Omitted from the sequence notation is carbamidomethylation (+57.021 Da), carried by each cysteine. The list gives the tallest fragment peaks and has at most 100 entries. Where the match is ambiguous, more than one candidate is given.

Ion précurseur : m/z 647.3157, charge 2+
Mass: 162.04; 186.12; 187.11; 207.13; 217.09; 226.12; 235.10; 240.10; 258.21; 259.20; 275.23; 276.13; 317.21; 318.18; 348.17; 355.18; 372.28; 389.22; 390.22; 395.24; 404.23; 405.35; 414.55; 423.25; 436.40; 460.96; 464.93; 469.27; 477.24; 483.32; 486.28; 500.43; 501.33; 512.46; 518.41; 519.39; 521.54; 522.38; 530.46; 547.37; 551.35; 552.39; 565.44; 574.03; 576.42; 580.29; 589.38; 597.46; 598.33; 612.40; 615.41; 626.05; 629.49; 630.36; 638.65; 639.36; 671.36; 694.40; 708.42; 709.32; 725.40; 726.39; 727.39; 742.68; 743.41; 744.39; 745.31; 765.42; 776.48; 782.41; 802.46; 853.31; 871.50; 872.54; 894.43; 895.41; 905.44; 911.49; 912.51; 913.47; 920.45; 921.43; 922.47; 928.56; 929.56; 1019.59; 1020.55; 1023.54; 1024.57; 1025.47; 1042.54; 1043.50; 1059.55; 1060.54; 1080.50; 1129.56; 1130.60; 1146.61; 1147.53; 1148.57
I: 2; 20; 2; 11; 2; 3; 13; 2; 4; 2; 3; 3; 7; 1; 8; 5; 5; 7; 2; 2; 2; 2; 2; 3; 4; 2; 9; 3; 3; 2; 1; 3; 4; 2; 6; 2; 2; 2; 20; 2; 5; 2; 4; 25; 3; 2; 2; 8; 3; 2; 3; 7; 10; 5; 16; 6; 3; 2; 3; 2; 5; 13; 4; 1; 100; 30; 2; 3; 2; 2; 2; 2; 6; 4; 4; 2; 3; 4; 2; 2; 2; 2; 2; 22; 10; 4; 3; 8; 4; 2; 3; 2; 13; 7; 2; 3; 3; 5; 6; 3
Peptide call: FSMGKPQENQK, very high
Modified residues: none; Formula: C55H88N16O18S; Monoisotopic mass: 1292.6183 Da; Bonds covered: 9 of 10; Order not fixed by the main ion series: P6-Q7
Peak assignments: a2 207.13; b2-H2O 217.09; b2 235.10; y2-NH3 258.21; y2 275.23; b3-H2O 348.17; y3 389.22; y3 isotope 390.22; a4 395.24; b4 423.25; y8(2+) 464.93; y4 518.41; y4 isotope 519.39; y9(2+) 530.46; b5 551.35; b5 isotope 552.39; y10(2+) 574.03; parent-H2O(2+) 638.65; y6-H2O 725.40; y6-NH3 726.39; y6-NH3 isotope 727.39; y6 743.41; y6 isotope 744.39; y7 871.50; y7 isotope 872.54; b8 905.44; y8-NH3 911.49; y8-NH3 isotope 912.51; y8 928.56; y8 isotope 929.56; b9 1019.59; b9 isotope 1020.55; y9-NH3 1042.54; y9-NH3 isotope 1043.50; y9 1059.55; y9 isotope 1060.54; y10 1146.61; b10 1147.53; b10 isotope 1148.57

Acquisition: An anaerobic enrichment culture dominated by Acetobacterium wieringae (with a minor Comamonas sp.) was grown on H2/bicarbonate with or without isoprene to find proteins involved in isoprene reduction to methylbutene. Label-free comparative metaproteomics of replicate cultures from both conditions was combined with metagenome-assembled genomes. Sample details: organism: enrichment culture (Acetobacterium wieringae and Comamonas sp.); material: cells; medium: H2/bicarbonate minimal medium; treatment: isoprene; time: 10 days. Proteins were proteolysed with trypsin. Fragmentation was carried out by HCD, with Orbitrap Fusion Lumos as the instrument. Fragment tolerance: 0.5 m/z.